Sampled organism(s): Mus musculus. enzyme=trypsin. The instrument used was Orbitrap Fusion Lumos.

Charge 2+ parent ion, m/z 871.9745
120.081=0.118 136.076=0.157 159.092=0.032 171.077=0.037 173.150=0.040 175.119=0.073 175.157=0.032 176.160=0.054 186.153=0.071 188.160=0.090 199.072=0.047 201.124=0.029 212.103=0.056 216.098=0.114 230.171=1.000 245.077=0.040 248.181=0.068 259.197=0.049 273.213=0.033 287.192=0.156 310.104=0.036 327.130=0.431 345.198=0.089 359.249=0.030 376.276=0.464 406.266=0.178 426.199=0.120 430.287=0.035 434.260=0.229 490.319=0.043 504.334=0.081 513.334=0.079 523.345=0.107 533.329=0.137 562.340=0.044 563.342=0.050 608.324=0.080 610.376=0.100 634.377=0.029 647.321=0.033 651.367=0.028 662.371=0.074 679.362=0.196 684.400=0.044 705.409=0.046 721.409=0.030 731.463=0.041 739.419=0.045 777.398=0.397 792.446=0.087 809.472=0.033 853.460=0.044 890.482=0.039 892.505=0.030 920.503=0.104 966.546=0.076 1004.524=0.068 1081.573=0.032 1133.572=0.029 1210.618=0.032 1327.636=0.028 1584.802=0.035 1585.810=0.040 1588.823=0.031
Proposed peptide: (tmt)-GFVEDLNESFK(tmt)
ID confidence: very strong, 99%
Close rivals: none close
PTMs: a TMT 6/10/11-plex tag on the N-terminus and a TMT 6/10/11-plex tag on K11
Chemical formula: C74[13C]8H125N15[15N]2O24
Precursor error: +3.0 ppm
Share of listed intensity explained: 55%
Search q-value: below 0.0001
Observed mass: 1741.934 Da
Order taken from the database: none
Assignments: 120.081 immonium F; 230.171 intact tag; 259.197 a1; 287.192 b1; 359.249 y1-17; 376.276 y1; 406.266 a2; 434.260 b2; 523.345 y2; 533.329 b3; 610.376 y3; 634.377 a4; 662.371 b4; 721.409 y4-18; 739.419 y4; 777.398 b5; 853.460 y5; 890.482 b6; 966.546 y6; 1004.524 b7; 1081.573 y7; 1133.572 b8; 1210.618 y8
Looks chimeric with: (tmt)-YAGSALQYEDVGTAVQNLQK(tmt) [z=3] - 504.334 y2; 608.324 b4; 679.362 b5; 731.463 y4; 792.446 b6; 920.503 b7; 1327.636 b10